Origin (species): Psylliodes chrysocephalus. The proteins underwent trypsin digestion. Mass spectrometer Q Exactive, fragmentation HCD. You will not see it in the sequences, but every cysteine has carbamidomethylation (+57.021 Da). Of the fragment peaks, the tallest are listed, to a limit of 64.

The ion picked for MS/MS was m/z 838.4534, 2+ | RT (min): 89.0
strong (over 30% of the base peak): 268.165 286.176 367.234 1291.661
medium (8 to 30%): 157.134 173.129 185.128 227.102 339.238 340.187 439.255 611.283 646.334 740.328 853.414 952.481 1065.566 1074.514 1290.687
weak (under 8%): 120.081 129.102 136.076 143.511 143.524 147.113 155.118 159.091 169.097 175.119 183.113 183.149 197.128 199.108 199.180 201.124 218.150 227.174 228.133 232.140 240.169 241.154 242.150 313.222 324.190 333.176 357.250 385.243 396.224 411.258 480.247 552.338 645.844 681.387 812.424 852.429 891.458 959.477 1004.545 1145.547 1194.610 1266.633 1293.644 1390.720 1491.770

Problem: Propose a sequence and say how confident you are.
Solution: ALTVPELVLQ(deam)MFDAK [very high, 99%]

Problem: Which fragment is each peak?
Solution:
  120.081 Imm-F
  129.102 y1-H2O
  147.113 y1
  157.134 a2
  185.128 b2
  197.128 int. VP
  199.108 int. PE-CO
  201.124 y2-NH3
  218.150 y2
  227.102 int. PE
  268.165 b3-H2O
  286.176 b3
  333.176 y3
  340.187 int. PEL
  357.250 a4
  367.234 b4-H2O
  385.243 b4
  411.258 int. LTVP
  439.255 int. VPEL
  480.247 y4
  552.338 int. PELVL
  611.283 y5
  646.334 y11^2
  740.328 y6
  853.414 y7
  952.481 y8
  1065.566 y9
  1194.610 y10
  1291.661 y11
  1390.720 y12
  1491.770 y13

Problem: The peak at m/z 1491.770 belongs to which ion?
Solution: At m/z 1491.770: y13, corresponding to the last 13 residues (TVPELVLQMFDAK), charge 1+.